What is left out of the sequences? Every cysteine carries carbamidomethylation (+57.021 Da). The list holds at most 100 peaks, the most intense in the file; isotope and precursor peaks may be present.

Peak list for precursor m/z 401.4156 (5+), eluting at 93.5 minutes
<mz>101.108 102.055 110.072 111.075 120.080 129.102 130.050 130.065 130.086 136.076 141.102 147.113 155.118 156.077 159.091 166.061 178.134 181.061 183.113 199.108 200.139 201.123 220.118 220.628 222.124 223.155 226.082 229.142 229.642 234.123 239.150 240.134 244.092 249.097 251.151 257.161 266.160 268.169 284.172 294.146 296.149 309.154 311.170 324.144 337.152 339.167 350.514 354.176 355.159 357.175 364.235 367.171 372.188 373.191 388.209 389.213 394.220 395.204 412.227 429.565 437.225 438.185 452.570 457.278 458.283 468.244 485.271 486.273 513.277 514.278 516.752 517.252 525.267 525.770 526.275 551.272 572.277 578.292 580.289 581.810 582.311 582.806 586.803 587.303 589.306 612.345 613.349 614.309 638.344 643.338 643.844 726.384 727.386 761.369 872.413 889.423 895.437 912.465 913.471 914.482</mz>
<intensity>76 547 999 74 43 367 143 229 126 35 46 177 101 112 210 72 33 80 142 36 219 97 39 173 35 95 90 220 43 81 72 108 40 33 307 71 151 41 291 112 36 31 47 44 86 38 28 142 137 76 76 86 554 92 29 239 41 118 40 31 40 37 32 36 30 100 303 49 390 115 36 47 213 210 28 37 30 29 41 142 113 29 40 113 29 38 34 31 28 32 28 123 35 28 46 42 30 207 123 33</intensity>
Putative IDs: {"KQDIENILHWNVTQHK": "99%"}
PTMs: none | Theoretical neutral mass: 2002.0385 Da | Error: +1.6 ppm | Bond coverage: 14 of 15 | Protein's organism: Homo sapiens | Residues whose order the peaks leave open: K1-Q2
Fragment annotation:
101.11	a1+
102.06	Imm-E
110.07	Imm-H
111.08	Imm-H isotope
120.08	b2-H2O++
129.10	y1-H2O+
130.09	y1-NH3+
147.11	y1+
159.09	Imm-W
183.11	VT-H2O internal
201.12	VT internal
223.16	LH-CO internal
239.15	b2-H2O+
240.13	b2-NH3+
244.09	QD internal
251.15	LH internal
257.16	b2+
266.16	y2-H2O+
284.17	y2+
296.15	HW-CO internal
324.14	HW internal
350.51	y8+++
354.18	b3-H2O+
355.16	b3-NH3+
357.18	QDI internal
364.24	ILH internal
367.17	TQH internal
372.19	b3+
373.19	b3+ isotope
388.21	y9+++
394.22	y3-H2O+
395.20	y3-NH3+
412.23	y3+
437.23	LHW internal
438.19	HWN internal
457.28	a4+
468.24	b4-NH3+
485.27	b4+
486.27	b4+ isotope
513.28	y4+
514.28	y4+ isotope
516.75	y8-NH3++
517.25	y8-NH3++ isotope
525.27	y8++
525.77	y8++ isotope
526.28	y8++ 2nd isotope
551.27	LHWN internal
581.81	y9++
582.31	y9++ isotope
612.35	y5+
614.31	b5+
638.34	y10++
726.38	y6+
727.39	y6+ isotope
895.44	y7-NH3+
912.47	y7+
913.47	y7+ isotope
914.48	y7+ 2nd isotope

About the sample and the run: Source species: Homo sapiens. Conditions of this sample: method: Q Exactive, LC-MS/MS. Proteolytic enzyme: trypsin. The method of fragmentation was HCD.